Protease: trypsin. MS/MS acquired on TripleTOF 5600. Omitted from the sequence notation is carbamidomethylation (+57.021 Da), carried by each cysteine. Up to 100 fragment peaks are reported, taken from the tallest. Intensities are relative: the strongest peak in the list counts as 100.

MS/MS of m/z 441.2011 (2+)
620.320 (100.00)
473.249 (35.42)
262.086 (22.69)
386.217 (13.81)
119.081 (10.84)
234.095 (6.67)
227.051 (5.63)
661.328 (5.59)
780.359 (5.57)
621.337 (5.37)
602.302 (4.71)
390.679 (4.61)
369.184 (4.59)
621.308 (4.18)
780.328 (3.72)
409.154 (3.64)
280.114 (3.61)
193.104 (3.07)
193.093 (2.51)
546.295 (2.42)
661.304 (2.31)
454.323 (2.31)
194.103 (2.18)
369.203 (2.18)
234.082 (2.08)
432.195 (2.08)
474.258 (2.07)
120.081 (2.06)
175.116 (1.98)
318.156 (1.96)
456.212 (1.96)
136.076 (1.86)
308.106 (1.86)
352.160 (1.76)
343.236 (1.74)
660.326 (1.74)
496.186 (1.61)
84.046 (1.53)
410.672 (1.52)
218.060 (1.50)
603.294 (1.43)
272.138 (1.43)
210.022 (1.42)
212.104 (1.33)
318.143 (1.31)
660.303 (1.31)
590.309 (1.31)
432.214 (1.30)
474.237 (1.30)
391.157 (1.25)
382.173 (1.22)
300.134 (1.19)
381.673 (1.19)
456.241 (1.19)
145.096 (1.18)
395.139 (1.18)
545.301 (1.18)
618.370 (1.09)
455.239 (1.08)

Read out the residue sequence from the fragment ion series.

Neutral precursor mass: 880.388 Da, from m/z 441.2011 at charge 2+.

Start at 19.018 (water plus a proton) and follow the y series from the C-terminus:
y1 175.116: +156.098 = R
y3 386.217: +211.101 = possibly N + P (order not shown)
y4 473.249: +87.032 = S
y5 620.320: +147.071 = F
y6 780.359: +160.039 = C(+57.02)
From the last y ion to the intact peptide (MH+): 101.04 = T

b series, read from the N-terminus, starting from a proton (1.007):
b2 262.086: +261.079 = possibly C(+57.02) + T, or M(+15.99) + N (order not shown)
b3 409.154: +147.068 = F
b4 496.186: +87.032 = S
Mass difference, last b ion to MH+ minus H2O: 367.20 = an unread stretch

Together the steps give TCFS<211.101>R, with each open stretch written as its mass.

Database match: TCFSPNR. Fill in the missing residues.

PN weighs 211.096, for the gap of 211.101.
The peptide's calculated mass is 880.386 Da.

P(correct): 99%
Labelled peaks:
- 620.320: y5
- 473.249: y4
- 262.086: b2
- 386.217: y3
- 234.095: a2
- 780.359: y6
- 602.302: y5-H2O
- 390.679: y6++
- 369.184: y3-NH3
- 409.154: b3
- 280.114: int(CF-CO)
- 432.195: precursor-H2O++
- 120.081: imm. F
- 175.116: y1
- 308.106: int(CF)
- 496.186: b4
- 603.294: y5-NH3
- 272.138: y2-NH3
- 212.104: int(PN)
- 381.673: y6-H2O++
- 395.139: int(CFS)
- 455.239: y4-H2O